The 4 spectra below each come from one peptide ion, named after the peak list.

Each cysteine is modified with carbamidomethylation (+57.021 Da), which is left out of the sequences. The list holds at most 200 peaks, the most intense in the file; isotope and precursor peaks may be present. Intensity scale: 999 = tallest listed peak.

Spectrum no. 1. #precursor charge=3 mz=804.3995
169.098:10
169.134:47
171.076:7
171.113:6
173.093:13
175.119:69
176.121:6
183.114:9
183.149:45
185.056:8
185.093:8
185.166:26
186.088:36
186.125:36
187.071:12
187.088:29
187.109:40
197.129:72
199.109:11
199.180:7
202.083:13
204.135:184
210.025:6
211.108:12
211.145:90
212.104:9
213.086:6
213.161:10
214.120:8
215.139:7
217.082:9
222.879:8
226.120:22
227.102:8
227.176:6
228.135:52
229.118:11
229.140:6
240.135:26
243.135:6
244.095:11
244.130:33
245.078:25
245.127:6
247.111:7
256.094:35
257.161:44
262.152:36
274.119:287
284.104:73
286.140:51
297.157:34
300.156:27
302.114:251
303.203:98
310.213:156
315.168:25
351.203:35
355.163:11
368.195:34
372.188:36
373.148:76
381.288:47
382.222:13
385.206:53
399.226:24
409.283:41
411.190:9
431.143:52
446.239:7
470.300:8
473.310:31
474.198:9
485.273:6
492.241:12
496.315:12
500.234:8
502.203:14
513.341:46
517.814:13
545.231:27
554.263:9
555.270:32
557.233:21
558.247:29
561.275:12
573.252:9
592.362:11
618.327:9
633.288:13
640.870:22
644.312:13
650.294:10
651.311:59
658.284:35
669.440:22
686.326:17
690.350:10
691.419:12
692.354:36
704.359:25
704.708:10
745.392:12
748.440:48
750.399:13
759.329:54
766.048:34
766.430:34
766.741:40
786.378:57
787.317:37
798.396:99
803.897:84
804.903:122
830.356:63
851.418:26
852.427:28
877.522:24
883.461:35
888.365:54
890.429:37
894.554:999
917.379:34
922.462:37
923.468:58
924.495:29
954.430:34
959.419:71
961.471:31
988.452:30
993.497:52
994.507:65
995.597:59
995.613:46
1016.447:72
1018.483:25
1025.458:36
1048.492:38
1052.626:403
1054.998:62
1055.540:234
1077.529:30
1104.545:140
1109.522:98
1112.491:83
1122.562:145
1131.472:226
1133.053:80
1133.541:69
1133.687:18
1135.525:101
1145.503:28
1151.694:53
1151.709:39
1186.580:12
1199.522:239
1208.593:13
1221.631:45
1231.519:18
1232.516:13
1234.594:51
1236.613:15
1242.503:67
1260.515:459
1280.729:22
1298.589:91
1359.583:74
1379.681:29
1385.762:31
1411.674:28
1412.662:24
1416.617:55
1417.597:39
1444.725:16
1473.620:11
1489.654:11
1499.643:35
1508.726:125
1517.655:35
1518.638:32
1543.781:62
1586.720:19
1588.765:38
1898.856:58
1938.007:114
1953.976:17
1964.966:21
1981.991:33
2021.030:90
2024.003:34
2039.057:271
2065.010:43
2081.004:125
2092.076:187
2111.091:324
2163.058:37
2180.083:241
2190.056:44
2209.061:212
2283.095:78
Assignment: DWATGDRDVDEVGTPQRPIVGK
Est. probability: 99%
PTMs: none; Molecular formula: C103H163N31O36; Share of listed intensity explained: 52%; Protein: Uncharacterized protein (SMACR_03236, A0A8S9A1E8); Protein positions: 242-263; Residues the ladder does not order: D1-W2, G5-D8, P15-Q16, P18-I19
Ions assigned:
* 171.113 = int(TP-CO)
* 173.093 = int(AT)
* 183.149 = int(PI-CO)
* 185.166 = int(IV-CO)
* 186.125 = y2-H2O
* 187.109 = y2-NH3
* 199.109 = int(TP)
* 204.135 = y2
* 211.108 = int(EV-H2O)
* 211.145 = int(PI)
* 213.161 = int(IV)
* 217.082 = int(DE-CO)
* 226.120 = int(PQ)
* 229.118 = int(EV)
* 245.078 = int(DE)
* 274.119 = a2
* 284.104 = b2-H2O
* 286.140 = int(EVG)
* 302.114 = b2
* 303.203 = y3
* 310.213 = int(PIV)
* 373.148 = b3
* 382.222 = int(PQR)
* 474.198 = b4
* 496.315 = y5-NH3
* 513.341 = y5
* 517.814 = y10-H2O++
* 557.233 = b10-H2O++
* 592.362 = int(PQRPI)
* 640.870 = y12++
* 669.440 = y6
* 759.329 = b14++
* 798.396 = prec-H2O+++
* 877.522 = y8-NH3
* 894.554 = y8
* 917.379 = b8
* 988.452 = a9
* 995.597 = y9
* 1016.447 = b9
* 1052.626 = y10
* 1054.998 = b19++
* 1055.540 = y20++
* 1104.545 = b20++
* 1131.472 = b10
* 1133.053 = b21++
* 1133.687 = y11-H2O
* 1151.694 = y11
* 1232.516 = a11
* 1242.503 = b11-H2O
* 1260.515 = b11
* 1280.729 = y12
* 1359.583 = b12
* 1416.617 = b13
* 1489.654 = a14
* 1499.643 = b14-H2O
* 1517.655 = b14
* 1898.856 = b17
* 1938.007 = y18
* 2021.030 = y19-H2O
* 2039.057 = y19
* 2092.076 = y20-H2O
* 2190.056 = b20-H2O

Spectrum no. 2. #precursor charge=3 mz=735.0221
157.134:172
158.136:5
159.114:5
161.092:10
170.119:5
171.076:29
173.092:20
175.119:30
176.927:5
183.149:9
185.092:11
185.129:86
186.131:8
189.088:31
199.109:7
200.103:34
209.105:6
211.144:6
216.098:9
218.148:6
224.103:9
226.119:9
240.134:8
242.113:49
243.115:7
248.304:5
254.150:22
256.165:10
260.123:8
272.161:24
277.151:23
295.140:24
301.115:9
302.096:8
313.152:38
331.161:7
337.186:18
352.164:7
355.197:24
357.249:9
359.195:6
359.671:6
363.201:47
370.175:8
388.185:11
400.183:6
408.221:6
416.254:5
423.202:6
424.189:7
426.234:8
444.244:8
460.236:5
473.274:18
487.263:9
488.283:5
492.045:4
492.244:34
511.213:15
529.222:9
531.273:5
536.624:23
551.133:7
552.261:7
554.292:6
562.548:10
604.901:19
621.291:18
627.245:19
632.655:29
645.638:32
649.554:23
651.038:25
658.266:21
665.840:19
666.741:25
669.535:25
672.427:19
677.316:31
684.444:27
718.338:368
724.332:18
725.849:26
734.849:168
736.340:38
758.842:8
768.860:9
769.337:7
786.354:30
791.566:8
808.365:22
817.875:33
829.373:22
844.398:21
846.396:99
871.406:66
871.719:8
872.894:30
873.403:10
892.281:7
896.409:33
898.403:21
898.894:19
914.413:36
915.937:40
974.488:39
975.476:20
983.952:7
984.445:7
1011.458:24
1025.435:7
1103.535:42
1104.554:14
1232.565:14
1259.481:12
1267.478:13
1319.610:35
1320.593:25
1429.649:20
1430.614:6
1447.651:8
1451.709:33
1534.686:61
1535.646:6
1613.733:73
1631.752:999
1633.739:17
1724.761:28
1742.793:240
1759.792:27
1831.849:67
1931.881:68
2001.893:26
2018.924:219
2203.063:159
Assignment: ALSTAQPSQSEEKQPEETSR
Est. probability: 99%
PTMs: none; Molecular formula: C89H147N27O38; Share of listed intensity explained: 71%; Protein: non-specific serine/threonine protein kinase (SMACR_02921, A0A8S8ZXD3); Protein positions: 60-79; Residues the ladder does not order: A1-L2, T18-S19
Ions assigned:
* 157.134 = a2
* 158.136 = a2 iso1
* 161.092 = int(ST-CO)
* 171.076 = int(ST-H2O)
* 173.092 = int(TA)
* 175.119 = y1
* 185.092 = int(PS)
* 185.129 = b2
* 186.131 = b2 iso1
* 189.088 = int(ST)
* 200.103 = int(AQ)
* 216.098 = int(SQ)
* 226.119 = int(QP)
* 242.113 = int(STA-H2O)
* 243.115 = int(STA-H2O) iso1
* 254.150 = b3-H2O
* 260.123 = int(STA)
* 272.161 = b3
* 295.140 = int(QPS-H2O)
* 313.152 = int(QPS)
* 355.197 = b4-H2O
* 359.671 = y6++
* 363.201 = y3
* 388.185 = int(STAQ)
* 400.183 = int(PSQS)
* 416.254 = a5
* 426.234 = b5-H2O
* 444.244 = b5
* 492.244 = y4
* 529.222 = int(PSQSE)
* 552.261 = y9++
* 554.292 = b6-H2O
* 621.291 = y5
* 658.266 = int(PSQSEE)
* 718.338 = y6
* 724.332 = y12++
* 758.842 = y13-H2O++
* 829.373 = y7-NH3
* 846.396 = y7
* 871.406 = y15-H2O++
* 915.937 = y16++
* 974.488 = y8
* 1103.535 = y9
* 1232.565 = y10
* 1319.610 = y11
* 1429.649 = y12-H2O
* 1430.614 = y12-NH3
* 1447.651 = y12
* 1534.686 = y13
* 1613.733 = y14-H2O
* 1631.752 = y14
* 1742.793 = y15-NH3
* 1759.792 = y15
* 1931.881 = y17
* 2001.893 = y18-NH3
* 2018.924 = y18
* 2203.063 = prec

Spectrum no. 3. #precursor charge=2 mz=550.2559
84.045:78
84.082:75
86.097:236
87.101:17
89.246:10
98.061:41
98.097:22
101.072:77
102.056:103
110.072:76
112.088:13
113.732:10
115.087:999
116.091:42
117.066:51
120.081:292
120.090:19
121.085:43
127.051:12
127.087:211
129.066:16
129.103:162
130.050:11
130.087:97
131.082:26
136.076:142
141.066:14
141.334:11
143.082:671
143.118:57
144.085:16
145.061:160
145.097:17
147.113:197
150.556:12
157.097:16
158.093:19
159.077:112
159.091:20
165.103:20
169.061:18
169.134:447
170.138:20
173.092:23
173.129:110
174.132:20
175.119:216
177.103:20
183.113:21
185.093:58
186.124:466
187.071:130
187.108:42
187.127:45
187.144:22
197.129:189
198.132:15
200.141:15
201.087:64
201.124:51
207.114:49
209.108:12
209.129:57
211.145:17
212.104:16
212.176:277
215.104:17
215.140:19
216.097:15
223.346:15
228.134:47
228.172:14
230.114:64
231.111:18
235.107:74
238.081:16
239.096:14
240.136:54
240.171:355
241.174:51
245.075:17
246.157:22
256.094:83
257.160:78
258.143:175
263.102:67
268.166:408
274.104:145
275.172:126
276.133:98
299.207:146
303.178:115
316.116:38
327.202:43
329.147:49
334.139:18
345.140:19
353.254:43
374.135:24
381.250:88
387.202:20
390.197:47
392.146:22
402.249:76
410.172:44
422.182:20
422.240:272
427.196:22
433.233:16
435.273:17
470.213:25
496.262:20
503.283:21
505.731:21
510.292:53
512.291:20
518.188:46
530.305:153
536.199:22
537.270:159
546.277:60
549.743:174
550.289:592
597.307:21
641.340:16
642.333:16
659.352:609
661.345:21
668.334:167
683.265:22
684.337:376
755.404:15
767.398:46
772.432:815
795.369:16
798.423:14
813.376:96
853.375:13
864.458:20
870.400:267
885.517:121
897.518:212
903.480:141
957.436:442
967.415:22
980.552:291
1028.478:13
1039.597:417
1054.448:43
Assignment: AASGEFDFQK
Est. probability: 99%
PTMs: none; Molecular formula: C49H70N12O17; Share of listed intensity explained: 35%; Protein: Alpha-1,4 glucan phosphorylase (SMACR_09126, A0A8S8ZGG3); Protein positions: 305-314; Residues the ladder does not order: none
Ions assigned:
* 84.045 = E-H2O immonium
* 84.082 = K-NH3 immonium
* 101.072 = Q immonium
* 102.056 = E immonium
* 115.087 = a2
* 116.091 = a2 iso1
* 120.081 = F immonium
* 121.085 = F immonium iso1
* 129.103 = y1-H2O
* 130.087 = y1-NH3
* 143.082 = b2
* 144.085 = b2 iso1
* 147.113 = y1
* 212.104 = b3-H2O
* 216.097 = int(ASG)
* 230.114 = b3
* 256.094 = int(SGE-H2O)
* 257.160 = y2-H2O
* 258.143 = y2-NH3
* 274.104 = int(SGE)
* 275.172 = y2
* 334.139 = int(GEF)
* 345.140 = int(ASGE)
* 374.135 = int(EFD-H2O)
* 392.146 = int(EFD)
* 410.172 = int(FDF)
* 422.240 = y3
* 427.196 = y7-NH3++
* 470.213 = y8-H2O++
* 505.731 = y9-H2O++
* 537.270 = y4
* 684.337 = y5
* 795.369 = y6-H2O
* 813.376 = y6
* 853.375 = y7-NH3
* 870.400 = y7
* 957.436 = y8
* 1028.478 = y9

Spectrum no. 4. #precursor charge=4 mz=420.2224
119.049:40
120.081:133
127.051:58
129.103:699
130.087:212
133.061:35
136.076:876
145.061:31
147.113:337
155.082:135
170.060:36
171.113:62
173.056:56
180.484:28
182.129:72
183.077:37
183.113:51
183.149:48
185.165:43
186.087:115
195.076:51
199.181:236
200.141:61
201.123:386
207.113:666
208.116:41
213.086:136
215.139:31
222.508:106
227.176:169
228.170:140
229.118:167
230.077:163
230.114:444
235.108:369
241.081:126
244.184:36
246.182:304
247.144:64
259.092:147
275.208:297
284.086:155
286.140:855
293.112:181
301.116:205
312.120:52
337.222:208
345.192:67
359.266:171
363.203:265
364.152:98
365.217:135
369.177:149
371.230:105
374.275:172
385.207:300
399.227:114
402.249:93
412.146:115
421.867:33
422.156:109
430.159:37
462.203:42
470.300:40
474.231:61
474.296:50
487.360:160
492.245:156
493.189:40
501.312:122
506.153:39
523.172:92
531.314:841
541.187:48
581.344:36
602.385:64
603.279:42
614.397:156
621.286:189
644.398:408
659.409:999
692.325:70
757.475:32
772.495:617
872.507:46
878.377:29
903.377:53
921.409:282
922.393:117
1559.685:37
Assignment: KAYEEANDLLGDIVK
Est. probability: 99%
PTMs: none; Molecular formula: C74H120N18O26; Share of listed intensity explained: 44%; Protein: Pyruvate carboxylase (SMACR_05967, A0A8S8ZUM7); Protein positions: 862-876; Residues the ladder does not order: K1-A2
Ions assigned:
* 129.103 = y1-H2O
* 130.087 = y1-NH3
* 136.076 = Y immonium
* 147.113 = y1
* 182.129 = b2-H2O
* 183.113 = b2-NH3
* 200.141 = b2
* 228.170 = y2-H2O
* 246.182 = y2
* 286.140 = int(LGD)
* 301.116 = int(AND)
* 345.192 = b3-H2O
* 359.266 = y3
* 363.203 = b3
* 364.152 = int(AYE)
* 385.207 = int(GDIV)
* 399.227 = int(DLLG)
* 422.156 = int(YEE)
* 430.159 = int(EAND)
* 474.231 = b4-H2O
* 474.296 = y4
* 492.245 = b4
* 531.314 = y5
* 603.279 = b5-H2O
* 621.286 = b5
* 644.398 = y6
* 692.325 = b6
* 757.475 = y7
* 872.507 = y8
* 903.377 = b8-H2O

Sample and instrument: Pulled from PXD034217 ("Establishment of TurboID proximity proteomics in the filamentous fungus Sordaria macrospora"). Organism: Sordaria macrospora. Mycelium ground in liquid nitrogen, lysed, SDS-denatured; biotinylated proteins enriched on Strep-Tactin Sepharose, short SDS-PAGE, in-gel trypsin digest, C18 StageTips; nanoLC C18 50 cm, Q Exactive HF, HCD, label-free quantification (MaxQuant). Digested with trypsin. The spectra were recorded on Q Exactive HF. Multiply charged fragments may be listed at their singly charged m/z, since the data were charge-deconvoluted.